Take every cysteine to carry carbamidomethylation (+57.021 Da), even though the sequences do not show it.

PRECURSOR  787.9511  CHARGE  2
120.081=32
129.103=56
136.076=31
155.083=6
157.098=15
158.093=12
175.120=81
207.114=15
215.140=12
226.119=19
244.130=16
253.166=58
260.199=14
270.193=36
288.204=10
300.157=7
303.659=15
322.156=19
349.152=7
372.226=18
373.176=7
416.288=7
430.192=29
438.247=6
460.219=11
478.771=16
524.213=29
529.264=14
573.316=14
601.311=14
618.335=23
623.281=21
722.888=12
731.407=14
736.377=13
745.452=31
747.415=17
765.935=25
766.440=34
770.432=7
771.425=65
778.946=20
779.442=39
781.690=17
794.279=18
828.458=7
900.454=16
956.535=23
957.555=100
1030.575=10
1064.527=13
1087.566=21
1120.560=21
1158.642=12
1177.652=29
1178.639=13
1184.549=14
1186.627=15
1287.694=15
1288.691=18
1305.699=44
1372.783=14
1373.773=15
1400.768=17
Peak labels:
- 175.120: y1
- 288.204: y2
- 747.415: y7
- 957.555: y9
- 1177.652: y11
- 1305.699: y12
- 731.407: y13^2
- 270.193: b2
- 618.335: b5
- 828.458: b7
- 956.535: b9
- 478.771: b9^2
- 1087.566: b10
- 1186.627: b11
- 1287.694: b12
- 1400.768: b13
- 158.093: y1-NH3
- 372.226: y3-NH3
- 1288.691: y12-NH3
- 722.888: y13-NH3^2
- 253.166: b2-NH3
- 438.247: b4-NH3
- 601.311: b5-NH3
- 1158.642: a11
- 1372.783: a13
- 778.946: parent-H2O^2
- 779.442: parent-NH3^2
- 215.140: internal-TL
- 349.152: internal-QGY
- 136.076: Imm-Y
Peptide: IRQGYPIGAMVTLR
Certainty: 99%
PTMs: none
Chemical formula: C70H119N21O18S
Calculated mass: 1573.8763 Da
Precursor error: +7.2 ppm
Backbone bonds with an ion: 10 of 13
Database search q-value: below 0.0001
Measured neutral mass: 1573.888 Da

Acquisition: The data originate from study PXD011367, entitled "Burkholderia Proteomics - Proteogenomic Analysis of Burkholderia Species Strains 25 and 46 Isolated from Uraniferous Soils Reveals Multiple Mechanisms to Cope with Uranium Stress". Source species: Burkholderia sp. H5.7(2011). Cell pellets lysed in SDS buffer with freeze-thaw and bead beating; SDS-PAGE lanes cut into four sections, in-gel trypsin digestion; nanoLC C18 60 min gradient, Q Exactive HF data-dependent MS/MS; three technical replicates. Experimental condition: strain: SRS-46; genome: SAMN08567954; material: cells; treatment: uranyl nitrate; dose: 1000 µM uranium; time: 1 day; medium: 4 M medium with 0.04% yeast extract. The proteins were cleaved with trypsin.